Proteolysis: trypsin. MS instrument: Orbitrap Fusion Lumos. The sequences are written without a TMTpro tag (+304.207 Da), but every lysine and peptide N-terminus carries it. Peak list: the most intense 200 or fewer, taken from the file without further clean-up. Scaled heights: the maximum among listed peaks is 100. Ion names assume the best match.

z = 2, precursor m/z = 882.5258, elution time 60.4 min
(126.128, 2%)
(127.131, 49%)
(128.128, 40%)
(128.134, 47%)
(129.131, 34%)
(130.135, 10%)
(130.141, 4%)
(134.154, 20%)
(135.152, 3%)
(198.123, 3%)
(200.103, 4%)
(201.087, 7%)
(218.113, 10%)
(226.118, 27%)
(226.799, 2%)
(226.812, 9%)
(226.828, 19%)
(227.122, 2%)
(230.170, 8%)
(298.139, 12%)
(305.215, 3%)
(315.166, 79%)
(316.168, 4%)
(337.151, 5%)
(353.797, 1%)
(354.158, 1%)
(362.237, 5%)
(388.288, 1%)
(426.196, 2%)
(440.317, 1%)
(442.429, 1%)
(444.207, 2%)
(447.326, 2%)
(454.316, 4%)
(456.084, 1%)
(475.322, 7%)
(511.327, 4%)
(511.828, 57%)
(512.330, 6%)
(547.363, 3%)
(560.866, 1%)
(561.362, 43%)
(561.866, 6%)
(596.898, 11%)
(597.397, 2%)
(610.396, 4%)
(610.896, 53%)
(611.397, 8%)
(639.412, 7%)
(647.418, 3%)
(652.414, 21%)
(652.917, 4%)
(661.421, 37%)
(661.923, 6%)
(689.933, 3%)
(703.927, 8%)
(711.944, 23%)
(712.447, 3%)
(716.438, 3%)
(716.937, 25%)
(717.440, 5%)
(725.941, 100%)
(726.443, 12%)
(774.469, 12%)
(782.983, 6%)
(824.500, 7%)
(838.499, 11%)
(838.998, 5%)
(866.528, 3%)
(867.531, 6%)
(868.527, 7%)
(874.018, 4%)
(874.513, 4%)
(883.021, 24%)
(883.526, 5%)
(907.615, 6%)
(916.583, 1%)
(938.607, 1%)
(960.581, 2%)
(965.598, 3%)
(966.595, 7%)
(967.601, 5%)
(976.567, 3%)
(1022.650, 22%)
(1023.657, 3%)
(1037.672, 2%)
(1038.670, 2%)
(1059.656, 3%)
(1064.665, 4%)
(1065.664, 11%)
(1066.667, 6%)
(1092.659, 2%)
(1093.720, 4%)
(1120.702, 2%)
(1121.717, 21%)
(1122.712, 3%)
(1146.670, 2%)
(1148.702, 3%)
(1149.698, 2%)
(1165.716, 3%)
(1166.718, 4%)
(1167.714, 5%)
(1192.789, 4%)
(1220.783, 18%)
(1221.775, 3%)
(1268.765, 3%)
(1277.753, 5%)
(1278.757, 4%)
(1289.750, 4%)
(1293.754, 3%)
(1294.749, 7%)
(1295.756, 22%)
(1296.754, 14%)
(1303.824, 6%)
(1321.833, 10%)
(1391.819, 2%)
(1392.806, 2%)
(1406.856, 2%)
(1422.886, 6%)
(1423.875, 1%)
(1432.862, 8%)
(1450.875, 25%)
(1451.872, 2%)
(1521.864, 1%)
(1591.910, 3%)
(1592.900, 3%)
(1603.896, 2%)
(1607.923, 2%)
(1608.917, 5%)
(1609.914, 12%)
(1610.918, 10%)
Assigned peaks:
y2+ +QA	218.113
y3+ +P	315.166
b1+ +G	362.237
b2+ +I	475.322
b3+ +K	907.615
b4+ +D	1022.650
b5+ +V	1121.717
b5++	561.362
b6+ +V	1220.783
b6++	610.896
b7+ +T	1321.833
b7++	661.421
y2-H2O+	200.103
y2-NH3+	201.087
y3-NH3+	298.139
y4-NH3+	426.196
b7-H2O+	1303.824
b7-H2O++	652.414
b8-NH3+	1432.862
b8-H2O++	716.438
b8-NH3++	716.937
a2+	447.326
a5+	1093.720
a6+	1192.789
parent-NH3++	874.018
internal QP-CO	198.123
internal QP	226.118
tag ion	305.215
reporter ion	126.128
reporter ion	127.131
reporter ion	128.128
reporter ion	128.134
reporter ion	129.131
reporter ion	130.135
reporter ion	130.141
reporter ion	134.154
reporter ion	135.152
y3+ iso1	316.168
b5++ iso1	561.866
b6++ iso1	611.397
b7-H2O++ iso1	652.917
b7++ iso1	661.923
b8-NH3++ iso1	717.440
parent-NH3++ iso1	874.513
b4+ iso1	1023.657
b5+ iso1	1122.712
Peptide call: GIKDVVTQPQA
Probability: 99%
Modifications: only the fixed ones; Calculated monoisotopic mass: 1763.0438 Da; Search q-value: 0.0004; Stretches of unproven order: Q10-A11